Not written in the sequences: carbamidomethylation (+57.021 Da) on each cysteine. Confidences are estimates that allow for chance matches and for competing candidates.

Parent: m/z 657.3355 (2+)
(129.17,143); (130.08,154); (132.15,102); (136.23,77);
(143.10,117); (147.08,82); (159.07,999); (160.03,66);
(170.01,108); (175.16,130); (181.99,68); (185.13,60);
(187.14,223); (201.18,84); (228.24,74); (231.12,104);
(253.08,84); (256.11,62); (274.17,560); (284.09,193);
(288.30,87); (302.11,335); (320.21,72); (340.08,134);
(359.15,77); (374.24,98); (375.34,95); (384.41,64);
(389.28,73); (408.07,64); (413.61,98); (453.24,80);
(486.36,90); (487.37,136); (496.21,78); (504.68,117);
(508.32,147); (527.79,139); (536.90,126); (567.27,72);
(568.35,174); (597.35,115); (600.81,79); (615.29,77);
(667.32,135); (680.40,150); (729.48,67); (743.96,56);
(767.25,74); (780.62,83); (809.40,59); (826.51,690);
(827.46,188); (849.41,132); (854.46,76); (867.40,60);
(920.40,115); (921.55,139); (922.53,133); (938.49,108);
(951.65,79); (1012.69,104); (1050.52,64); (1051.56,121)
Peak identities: imm. W (159.07) | y7 (826.51) | a2 (274.17) | b2 (302.11) | b2-H2O (284.09) | y1-NH3 (130.08) | y1-H2O (129.17) | y4 (487.37) | y8 (1012.69) | y3 (374.24) | y1 (147.08) | y5 (615.29) | b4-H2O (567.27) | y6 (729.48)
Peptide candidates: {"DWWPNQLNLK": 0.99}
Chemical formula: C62H88N16O16
Calculated monoisotopic mass: 1312.6564 Da
Share of listed intensity explained: 42%
Bond coverage: 7 of 9
Protein: Catalase-peroxidase 1 (katG1, A0R609)
Position in protein: 43-52
Precursor neutral mass: 1312.656 Da

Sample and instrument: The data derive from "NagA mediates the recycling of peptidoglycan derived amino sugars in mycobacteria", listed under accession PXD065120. Species: Mycolicibacterium smegmatis. Experimental condition: material: whole cells; medium: Middlebrook 7H9; time: mid-exponential phase (OD600 0.8); genotype: nagA deletion mutant. The proteins underwent trypsin digestion. Recorded on Orbitrap Fusion. Expect fragment mass errors of up to 0.5 m/z.